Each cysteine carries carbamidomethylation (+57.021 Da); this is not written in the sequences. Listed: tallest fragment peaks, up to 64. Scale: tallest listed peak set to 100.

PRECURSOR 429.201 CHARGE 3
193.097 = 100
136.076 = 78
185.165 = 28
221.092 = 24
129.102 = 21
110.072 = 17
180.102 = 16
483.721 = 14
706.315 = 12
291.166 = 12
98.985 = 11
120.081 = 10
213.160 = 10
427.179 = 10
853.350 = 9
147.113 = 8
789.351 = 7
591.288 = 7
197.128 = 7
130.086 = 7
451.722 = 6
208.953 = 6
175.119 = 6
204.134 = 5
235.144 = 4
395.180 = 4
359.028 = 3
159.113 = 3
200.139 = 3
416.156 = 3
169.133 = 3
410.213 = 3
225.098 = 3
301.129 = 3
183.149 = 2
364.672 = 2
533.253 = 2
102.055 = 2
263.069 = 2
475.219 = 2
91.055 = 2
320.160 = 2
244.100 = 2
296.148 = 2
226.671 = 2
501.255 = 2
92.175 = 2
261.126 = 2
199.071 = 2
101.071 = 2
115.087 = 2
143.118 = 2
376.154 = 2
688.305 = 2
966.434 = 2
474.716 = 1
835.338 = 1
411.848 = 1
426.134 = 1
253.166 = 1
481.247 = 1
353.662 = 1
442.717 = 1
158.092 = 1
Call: GYVLM[+15.9949]DYHSGK
ID confidence: 0.99
Mods: oxidation on M5
Theoretical neutral mass: 1284.5809 Da
Measured neutral mass: 1284.581 Da
Explained peaks:
* 110.072 = imm(H)
* 129.102 = y1-18
* 130.086 = y1-17
* 136.076 = imm(Y)
* 147.113 = y1
* 185.165 = int. VL-28
* 193.097 = a2
* 204.134 = y2
* 213.160 = int. VL
* 221.092 = b2
* 225.098 = int. HS
* 261.126 = int. LM[+15.9949]
* 263.069 = int. M[+15.9949]D
* 291.166 = y3
* 296.148 = y5^2
* 301.129 = int. YH
* 320.160 = b3
* 353.662 = y6^2
* 376.154 = int. LM[+15.9949]D
* 395.180 = y7-64^2
* 410.213 = y4-18
* 416.156 = int. DYH
* 426.134 = int. M[+15.9949]DY
* 427.179 = y7^2
* 451.722 = y8-64^2
* 474.716 = y8-18^2
* 475.219 = int. VLM[+15.9949]D
* 483.721 = y8^2
* 501.255 = y9-64^2
* 533.253 = y9^2
* 591.288 = y5
* 688.305 = y6-18
* 706.315 = y6
* 789.351 = y7-64
* 835.338 = y7-18
* 853.350 = y7
* 966.434 = y8

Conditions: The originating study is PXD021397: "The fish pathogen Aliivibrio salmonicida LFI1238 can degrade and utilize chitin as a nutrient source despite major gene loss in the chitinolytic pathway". Origin (species): Aliivibrio salmonicida LFI1238. Conditions of this sample: strain: LFI1238; medium: minimal medium with 1% beta-chitin as sole carbon source; time: mid-exponential phase. Enzyme: trypsin. Instrument used: Q Exactive. Fragmentation used: HCD.